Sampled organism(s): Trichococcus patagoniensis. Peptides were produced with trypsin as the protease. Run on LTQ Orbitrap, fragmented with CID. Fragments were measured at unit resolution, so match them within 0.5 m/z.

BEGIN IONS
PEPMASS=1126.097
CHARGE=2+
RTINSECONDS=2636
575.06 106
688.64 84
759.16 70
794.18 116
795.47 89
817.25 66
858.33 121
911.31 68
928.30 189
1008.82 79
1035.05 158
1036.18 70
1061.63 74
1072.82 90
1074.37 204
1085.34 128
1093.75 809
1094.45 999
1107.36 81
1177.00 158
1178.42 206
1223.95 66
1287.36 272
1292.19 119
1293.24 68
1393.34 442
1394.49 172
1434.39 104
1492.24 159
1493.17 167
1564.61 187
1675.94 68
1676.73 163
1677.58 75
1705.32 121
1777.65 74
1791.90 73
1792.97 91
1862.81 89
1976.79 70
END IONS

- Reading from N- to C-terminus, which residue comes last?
  K, lysine.

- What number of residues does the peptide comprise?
  Number of residues: 22.

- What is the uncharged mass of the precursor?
  Result 2250.179 Da; calc: (m/z − 1.00728) × 2.

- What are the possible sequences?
  KM(+15.99)LADLAVTDAAAFTAVAEQAK, firm

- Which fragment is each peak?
  817.25 y8, 1035.05 y10, 1292.19 y13, 1393.34 y14, 1676.73 y17, 1791.90 y18, 1862.81 y19, 575.06 b5, 759.16 b7, 858.33 b8, 1074.37 b10, 1287.36 b13, 1434.39 b14, 1036.18 y10 M+1, 1293.24 y13 M+1, 1394.49 y14 M+1, 1792.97 y18 M+1

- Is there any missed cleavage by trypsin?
  1, after K1.

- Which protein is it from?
  Large ribosomal subunit protein bL20 (rplT, A0A2T5IQY7), residues 93 to 114.

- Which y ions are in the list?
  y8, y10, y13, y14, y17, y18 and y19.

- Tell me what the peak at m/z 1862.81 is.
  At m/z 1862.81: y19, corresponding to the last 19 residues (ADLAVTDAAAFTAVAEQAK), charge 1+.